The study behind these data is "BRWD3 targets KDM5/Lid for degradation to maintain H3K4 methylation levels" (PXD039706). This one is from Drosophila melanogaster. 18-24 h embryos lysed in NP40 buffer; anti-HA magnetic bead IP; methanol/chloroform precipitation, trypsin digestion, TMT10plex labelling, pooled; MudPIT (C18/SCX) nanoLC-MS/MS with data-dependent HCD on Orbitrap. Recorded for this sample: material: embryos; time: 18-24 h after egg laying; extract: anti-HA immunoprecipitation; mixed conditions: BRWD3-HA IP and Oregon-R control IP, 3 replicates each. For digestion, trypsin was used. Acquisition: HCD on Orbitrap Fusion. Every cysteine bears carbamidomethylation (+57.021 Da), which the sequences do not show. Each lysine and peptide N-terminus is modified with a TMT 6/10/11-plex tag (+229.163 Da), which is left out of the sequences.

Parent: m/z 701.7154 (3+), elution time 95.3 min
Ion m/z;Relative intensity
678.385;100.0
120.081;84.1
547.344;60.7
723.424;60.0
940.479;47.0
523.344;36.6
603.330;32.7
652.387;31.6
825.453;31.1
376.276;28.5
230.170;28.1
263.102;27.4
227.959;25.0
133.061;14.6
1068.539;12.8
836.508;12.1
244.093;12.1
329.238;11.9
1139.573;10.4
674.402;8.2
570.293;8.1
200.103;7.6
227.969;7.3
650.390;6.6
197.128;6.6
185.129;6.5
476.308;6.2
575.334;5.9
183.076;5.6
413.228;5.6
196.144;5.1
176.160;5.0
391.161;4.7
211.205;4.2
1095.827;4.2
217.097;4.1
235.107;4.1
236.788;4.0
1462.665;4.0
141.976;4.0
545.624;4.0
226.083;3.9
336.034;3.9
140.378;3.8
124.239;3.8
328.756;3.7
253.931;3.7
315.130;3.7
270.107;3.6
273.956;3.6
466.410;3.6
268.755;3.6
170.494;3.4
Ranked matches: {"VFAMFDQAQIAEFK": "very strong, 99%"}
Elemental formula: C93[13C]8H153N19[15N]2O25S
Theoretical neutral mass: 2102.1276 Da
Error: -1.5 ppm
Share of listed intensity explained: 76%
Bonds covered: 13 of 13
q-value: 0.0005
Source protein: Myosin regulatory light chain sqh (sqh, P40423)
Residues: 24-37
Organism: Drosophila melanogaster
Precursor neutral mass: 2102.124 Da
Peptide ends: one end was not made by the enzyme
Residues whose order the peaks leave open: none
Peak annotations: 120.081 immonium F, 185.129 int(IA), 200.103 int(QA), 230.170 intact tag, 235.107 int(FD-CO), 244.093 int(DQ), 263.102 int(FD), 315.130 int(DQA), 329.238 b(1), 376.276 y(1), 391.161 int(FDQ), 476.308 b(2), 523.344 y(2), 547.344 b(3), 650.390 a(4), 652.387 y(3), 678.385 b(4), 723.424 y(4), 825.453 b(5), 836.508 y(5), 940.479 b(6), 1068.539 b(7), 1139.573 b(8)